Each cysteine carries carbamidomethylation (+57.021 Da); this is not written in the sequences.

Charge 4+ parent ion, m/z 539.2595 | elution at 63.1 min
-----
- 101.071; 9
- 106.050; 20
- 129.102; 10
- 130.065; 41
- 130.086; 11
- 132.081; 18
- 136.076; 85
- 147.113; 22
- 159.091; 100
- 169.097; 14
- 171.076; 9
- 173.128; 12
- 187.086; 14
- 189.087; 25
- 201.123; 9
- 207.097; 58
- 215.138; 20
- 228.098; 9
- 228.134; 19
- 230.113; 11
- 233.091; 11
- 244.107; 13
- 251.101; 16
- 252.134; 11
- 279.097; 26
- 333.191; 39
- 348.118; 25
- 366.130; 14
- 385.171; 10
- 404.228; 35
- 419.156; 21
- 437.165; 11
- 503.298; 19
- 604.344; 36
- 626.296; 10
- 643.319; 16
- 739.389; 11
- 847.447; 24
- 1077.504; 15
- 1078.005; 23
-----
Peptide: YDSAPATDGSGTALGWTVAWK [90%]
Theoretical neutral mass: 2153.0065 Da
Mass error: +1.1 ppm
Explained intensity: 67%
Bond coverage: 9 of 20
Protein: Streptavidin (P22629)
Position in protein: 84-104
Neutral mass: 2153.009 Da
Order not fixed by the main ion series: Y1-D2, P5-L14, G15-W16
Peak assignments:
159.091 → imm. W
136.076 → imm. Y
333.191 → y2
604.344 → y5
404.228 → y3
279.097 → b2
348.118 → b3-H2O
847.447 → y7
1078.005 → parent++ M+1
147.113 → y1
419.156 → b4-H2O
503.298 → y4
251.101 → a2
1077.504 → parent++
366.130 → b3
169.097 → int. AP
244.107 → int. GW
173.128 → int. TV-CO
130.086 → y1-NH3
437.165 → b4
230.113 → int. GTA
385.171 → int. PATD
129.102 → y1-H2O
201.123 → int. TV

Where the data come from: The sample material stems from Homo sapiens. Recorded for this sample: strain: HEK293T; material: nuclear extract pull-down; extract: mononucleosome pull-down, in-gel digest; bait: H2AK119ub1 mononucleosome and unmodified H2A mononucleosome mixed. Protein digestion was performed with trypsin. Acquisition: HCD on Q Exactive.